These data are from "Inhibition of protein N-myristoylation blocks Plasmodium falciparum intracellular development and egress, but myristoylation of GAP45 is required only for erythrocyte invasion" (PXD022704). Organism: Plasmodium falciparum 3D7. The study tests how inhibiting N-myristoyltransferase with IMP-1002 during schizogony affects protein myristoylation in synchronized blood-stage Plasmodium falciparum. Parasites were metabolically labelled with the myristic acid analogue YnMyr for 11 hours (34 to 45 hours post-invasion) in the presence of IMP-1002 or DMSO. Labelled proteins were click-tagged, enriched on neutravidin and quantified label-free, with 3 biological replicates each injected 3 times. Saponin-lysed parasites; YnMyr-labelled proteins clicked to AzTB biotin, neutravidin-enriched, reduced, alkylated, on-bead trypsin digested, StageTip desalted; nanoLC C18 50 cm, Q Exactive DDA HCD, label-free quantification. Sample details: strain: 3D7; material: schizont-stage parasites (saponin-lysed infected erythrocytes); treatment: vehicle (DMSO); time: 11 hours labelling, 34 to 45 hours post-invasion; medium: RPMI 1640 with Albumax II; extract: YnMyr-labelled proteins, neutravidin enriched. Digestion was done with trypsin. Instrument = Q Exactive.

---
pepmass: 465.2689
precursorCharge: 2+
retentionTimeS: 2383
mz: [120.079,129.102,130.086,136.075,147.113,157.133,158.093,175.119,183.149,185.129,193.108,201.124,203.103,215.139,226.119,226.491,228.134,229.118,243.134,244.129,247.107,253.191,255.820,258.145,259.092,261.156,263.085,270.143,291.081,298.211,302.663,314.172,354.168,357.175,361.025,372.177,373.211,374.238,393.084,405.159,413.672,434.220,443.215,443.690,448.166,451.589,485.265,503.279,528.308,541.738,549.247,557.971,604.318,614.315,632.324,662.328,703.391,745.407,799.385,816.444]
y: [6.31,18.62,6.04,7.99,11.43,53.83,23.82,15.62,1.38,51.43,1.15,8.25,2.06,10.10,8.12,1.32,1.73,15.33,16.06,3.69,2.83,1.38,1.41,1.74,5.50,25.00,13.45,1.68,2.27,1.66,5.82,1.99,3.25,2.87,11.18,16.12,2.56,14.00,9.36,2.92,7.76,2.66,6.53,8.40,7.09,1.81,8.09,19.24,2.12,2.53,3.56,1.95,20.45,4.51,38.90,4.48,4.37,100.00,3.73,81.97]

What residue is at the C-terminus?
That is lysine (K).

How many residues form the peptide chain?
Number of residues: 8.

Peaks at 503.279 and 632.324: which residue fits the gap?
Between the peaks lies a gap of 129.045, matching glutamate (E), for which the residue mass is 129.043.

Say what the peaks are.
147.113 is y_1; 261.156 is y_2; 374.238 is y_3; 503.279 is y_4; 632.324 is y_5; 745.407 is y_6; 373.211 is y_6^2; 816.444 is y_7; 185.129 is b_2; 298.211 is b_3; 129.102 is y_1-H2O; 130.086 is y_1-NH3; 244.129 is y_2-NH3; 485.265 is y_4-H2O; 614.315 is y_5-H2O; 157.133 is a_2; 215.139 is int(LE-CO); 228.134 is int(LN); 243.134 is int(LE); 259.092 is int(EE); 314.172 is int(ALE); 357.175 is int(ELN); 372.177 is int(LEE); 443.215 is int(ALEE)

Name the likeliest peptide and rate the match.
IALEELNK - very high